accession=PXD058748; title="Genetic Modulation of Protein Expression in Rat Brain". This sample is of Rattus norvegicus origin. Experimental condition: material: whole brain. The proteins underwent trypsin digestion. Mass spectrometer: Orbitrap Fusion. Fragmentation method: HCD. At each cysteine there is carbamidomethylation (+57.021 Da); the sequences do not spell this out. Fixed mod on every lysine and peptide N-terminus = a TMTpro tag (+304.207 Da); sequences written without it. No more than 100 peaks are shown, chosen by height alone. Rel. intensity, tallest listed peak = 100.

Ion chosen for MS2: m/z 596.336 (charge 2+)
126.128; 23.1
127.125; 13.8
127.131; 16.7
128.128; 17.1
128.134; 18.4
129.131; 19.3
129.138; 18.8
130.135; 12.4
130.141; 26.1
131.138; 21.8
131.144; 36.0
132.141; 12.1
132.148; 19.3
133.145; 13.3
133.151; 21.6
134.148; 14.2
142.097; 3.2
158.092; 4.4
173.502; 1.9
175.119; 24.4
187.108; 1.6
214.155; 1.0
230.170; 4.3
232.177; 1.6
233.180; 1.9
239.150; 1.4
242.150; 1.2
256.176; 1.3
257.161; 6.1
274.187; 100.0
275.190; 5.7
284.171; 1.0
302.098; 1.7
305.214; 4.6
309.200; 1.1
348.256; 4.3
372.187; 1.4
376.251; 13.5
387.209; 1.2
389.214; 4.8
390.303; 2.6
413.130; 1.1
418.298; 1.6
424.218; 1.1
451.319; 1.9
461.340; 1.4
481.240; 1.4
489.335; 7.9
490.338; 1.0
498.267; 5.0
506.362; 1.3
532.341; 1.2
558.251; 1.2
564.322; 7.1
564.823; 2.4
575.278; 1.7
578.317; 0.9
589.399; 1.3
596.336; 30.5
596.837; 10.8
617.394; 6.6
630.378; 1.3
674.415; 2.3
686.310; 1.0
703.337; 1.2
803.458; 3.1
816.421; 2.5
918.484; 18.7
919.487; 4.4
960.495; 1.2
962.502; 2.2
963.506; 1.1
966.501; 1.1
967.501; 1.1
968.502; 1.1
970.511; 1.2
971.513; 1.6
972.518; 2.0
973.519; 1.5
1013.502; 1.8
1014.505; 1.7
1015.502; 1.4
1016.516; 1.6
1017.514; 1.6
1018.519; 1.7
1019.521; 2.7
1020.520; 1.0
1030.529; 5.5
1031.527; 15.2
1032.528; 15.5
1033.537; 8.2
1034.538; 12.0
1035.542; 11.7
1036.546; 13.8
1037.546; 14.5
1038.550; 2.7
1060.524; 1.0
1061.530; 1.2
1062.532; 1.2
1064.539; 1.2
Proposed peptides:
  ALQGEDVR (almost certain)
Elemental formula: C44[13C]7H87N13[15N]2O17
Calculated monoisotopic mass: 1190.6580 Da
Neutral mass: 1190.657 Da
Order not shown by the fragments: none
Fragment ions:
175.119: y1
274.187: y2
389.214: y3
575.278: y5
703.337: y6
816.421: y7
376.251: b1
489.335: b2
617.394: b3
674.415: b4
803.458: b5
918.484: b6
158.092: y1-NH3
256.176: y2-H2O
257.161: y2-NH3
372.187: y3-NH3
558.251: y5-NH3
686.310: y6-NH3
348.256: a1
461.340: a2
589.399: a3
596.336: p++
214.155: int. LQ-CO
242.150: int. LQ
302.098: int. GED
305.214: tag ion
126.128: tag reporter
127.125: tag reporter
127.131: tag reporter
128.128: tag reporter
128.134: tag reporter
129.131: tag reporter
129.138: tag reporter
130.135: tag reporter
130.141: tag reporter
131.138: tag reporter
131.144: tag reporter
132.141: tag reporter
132.148: tag reporter
133.145: tag reporter
133.151: tag reporter
134.148: tag reporter
275.190: y2 iso1
490.338: b2 iso1
596.837: p++ iso1
919.487: b6 iso1